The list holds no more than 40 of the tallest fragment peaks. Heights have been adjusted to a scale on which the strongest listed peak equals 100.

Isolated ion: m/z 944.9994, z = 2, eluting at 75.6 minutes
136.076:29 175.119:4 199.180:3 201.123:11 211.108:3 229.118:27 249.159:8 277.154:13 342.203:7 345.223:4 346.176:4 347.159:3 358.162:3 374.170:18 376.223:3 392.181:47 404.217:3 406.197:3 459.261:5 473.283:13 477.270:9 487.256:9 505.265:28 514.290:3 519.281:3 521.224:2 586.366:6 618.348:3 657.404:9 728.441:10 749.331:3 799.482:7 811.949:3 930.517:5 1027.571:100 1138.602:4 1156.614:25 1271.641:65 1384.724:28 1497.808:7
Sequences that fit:
1) EVYLIDEPMAAAIGAGLR	confident
Formula: C84H137N21O26S
Precursor mass error: +4.1 ppm
Share of listed intensity explained: 94%
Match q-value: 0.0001
Protein match: Cell shape-determining protein MreB (mreB, H9L4S9)
Protein positions: 137-154
Protein's organism: Vibrio cholerae
Stretches of unproven order: E1-V2, G14-A15, G16-L17
Fragment assignments: y1 (175.119), y3 (345.223), y5 (473.283), y6 (586.366), y7 (657.404), y8 (728.441), y9 (799.482), y10 (930.517), y11 (1027.571), y11(2+) (514.290), y12 (1156.614), y13 (1271.641), y14 (1384.724), y15 (1497.808), b2 (229.118), b3 (392.181), b4 (505.265), b5 (618.348), y12-H2O (1138.602), b2-H2O (211.108), b3-H2O (374.170), b4-H2O (487.256), a2 (201.123), a4 (477.270), YL-CO internal (249.159), YL internal (277.154), LID internal (342.203), IDE internal (358.162), VYL internal (376.223), imm Y (136.076)

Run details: The sample originates from Vibrio cholerae O1 biovar El Tor str. N16961. The sample: material: cell lysate immunoprecipitate; genotype: wild type with empty vector control; treatment: anti-FLAG pull-down; medium: LB; time: mid-log phase. The enzyme used for digestion was trypsin. Recorded with HCD fragmentation (instrument: Q Exactive Plus).